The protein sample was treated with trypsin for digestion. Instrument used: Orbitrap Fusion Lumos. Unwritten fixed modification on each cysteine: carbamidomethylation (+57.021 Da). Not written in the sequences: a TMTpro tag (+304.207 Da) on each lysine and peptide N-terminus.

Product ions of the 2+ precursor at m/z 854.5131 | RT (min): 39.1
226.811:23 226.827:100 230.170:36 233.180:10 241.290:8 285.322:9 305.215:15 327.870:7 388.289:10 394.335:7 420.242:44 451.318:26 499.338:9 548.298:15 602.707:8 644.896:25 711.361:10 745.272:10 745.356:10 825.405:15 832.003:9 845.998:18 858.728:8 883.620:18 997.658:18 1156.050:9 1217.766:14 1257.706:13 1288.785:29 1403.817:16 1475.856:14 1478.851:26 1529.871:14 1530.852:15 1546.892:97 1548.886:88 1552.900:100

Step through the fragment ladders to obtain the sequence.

Precursor m/z 854.5131 at 2+ works out to 1707.012 Da neutral mass.

In the y series, reading runs from the C-terminus and begins at water plus a proton (19.018):
y1 451.318: +432.300 = K(+304.21)
y2 883.620: +432.302 = K(+304.21)
y3 997.658: +114.038 = N
y 1288.785: +291.127 = possibly Q + Y (order not shown)
What is left from the last y ion to MH+: 419.23 = D with the terminal +304.21

b fragments, read from the N-terminus, starting with one proton (1.007):
b1 420.242: +419.235 = D with the terminal +304.21
b 548.298: +128.056 = possibly Q, or A + G (order not shown)
b 711.361: +163.063 = Y
b 825.405: +114.044 = N
b 1257.706: +432.301 = K(+304.21)
Difference between MH+ less water and the last b ion: 432.30 = K(+304.21)

The steps fix D[gap 128.056]YNKK, where a mass stands for residues that they leave open.

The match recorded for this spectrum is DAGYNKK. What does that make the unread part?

128.056: AG, 128.059 by calculation
The peptide's calculated mass is 1707.014 Da.

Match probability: 99%
Ions assigned: 305.22 tag ion, 420.24 b1+, 451.32 y1+, 548.30 b3+, 644.90 y6++, 711.36 b4+, 825.41 b5+, 846.00 parent-NH3++, 883.62 y2+, 997.66 y3+, 1257.71 b6+, 1288.79 y6+